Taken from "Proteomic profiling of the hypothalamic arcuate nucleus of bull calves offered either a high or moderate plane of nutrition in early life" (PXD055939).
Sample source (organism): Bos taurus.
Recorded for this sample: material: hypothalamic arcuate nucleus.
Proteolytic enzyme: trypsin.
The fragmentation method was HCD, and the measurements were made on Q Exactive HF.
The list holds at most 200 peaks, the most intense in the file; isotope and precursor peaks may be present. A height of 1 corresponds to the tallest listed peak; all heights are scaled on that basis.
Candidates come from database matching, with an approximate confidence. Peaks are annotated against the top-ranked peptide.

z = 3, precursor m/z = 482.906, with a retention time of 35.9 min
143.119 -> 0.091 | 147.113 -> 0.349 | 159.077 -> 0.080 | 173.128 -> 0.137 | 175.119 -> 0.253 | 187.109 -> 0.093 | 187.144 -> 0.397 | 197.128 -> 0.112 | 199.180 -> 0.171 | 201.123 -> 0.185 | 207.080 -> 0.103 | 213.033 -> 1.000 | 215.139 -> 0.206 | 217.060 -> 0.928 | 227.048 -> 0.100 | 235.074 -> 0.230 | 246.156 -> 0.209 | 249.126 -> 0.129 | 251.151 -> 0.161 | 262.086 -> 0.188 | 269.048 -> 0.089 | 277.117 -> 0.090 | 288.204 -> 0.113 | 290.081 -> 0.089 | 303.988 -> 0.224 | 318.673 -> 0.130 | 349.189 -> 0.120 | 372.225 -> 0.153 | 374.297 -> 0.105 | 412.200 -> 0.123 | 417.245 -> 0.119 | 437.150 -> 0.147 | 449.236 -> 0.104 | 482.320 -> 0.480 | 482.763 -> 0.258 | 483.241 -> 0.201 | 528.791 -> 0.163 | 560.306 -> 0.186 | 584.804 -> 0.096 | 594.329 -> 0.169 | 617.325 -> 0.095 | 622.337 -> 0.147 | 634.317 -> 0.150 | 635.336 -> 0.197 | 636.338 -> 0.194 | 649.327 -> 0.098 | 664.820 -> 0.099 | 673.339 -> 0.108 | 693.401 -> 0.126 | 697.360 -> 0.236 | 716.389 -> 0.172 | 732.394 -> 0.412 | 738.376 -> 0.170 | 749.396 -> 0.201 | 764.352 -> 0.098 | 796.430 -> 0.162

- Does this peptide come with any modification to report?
  Yes, the peptide bears carbamidomethylation on C2.

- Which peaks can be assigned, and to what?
  147.113 = y1+, 262.086 = b2+, 349.189 = y6++, 372.225 = y3+, 528.791 = y9++, 560.306 = y5+, 584.804 = y10-NH3++, 664.820 = y11-NH3++, 673.339 = y11++, 697.360 = y6+, 796.430 = y7+

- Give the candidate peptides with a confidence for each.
  * TC[Carbamidomethyl]EFIVHSTPQK (confidence 99%)